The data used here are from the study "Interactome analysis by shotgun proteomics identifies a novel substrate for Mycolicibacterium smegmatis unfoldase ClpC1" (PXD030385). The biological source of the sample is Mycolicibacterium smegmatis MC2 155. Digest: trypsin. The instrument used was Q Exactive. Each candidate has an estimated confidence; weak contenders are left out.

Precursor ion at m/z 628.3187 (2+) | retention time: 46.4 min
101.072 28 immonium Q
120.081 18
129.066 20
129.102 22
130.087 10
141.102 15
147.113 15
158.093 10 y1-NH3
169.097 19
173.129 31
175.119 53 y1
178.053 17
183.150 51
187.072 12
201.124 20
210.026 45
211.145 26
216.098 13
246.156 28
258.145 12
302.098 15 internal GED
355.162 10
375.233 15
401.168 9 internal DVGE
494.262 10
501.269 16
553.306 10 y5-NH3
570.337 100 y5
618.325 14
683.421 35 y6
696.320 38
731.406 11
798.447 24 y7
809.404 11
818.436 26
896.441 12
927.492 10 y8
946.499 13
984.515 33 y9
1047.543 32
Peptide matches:
1) GDVGEDIPAVQR, 0.99
Calculated monoisotopic mass: 1254.6204 Da; Precursor mass error: +1.9 ppm; Explained intensity: 36%; Cleavages seen: 6 of 11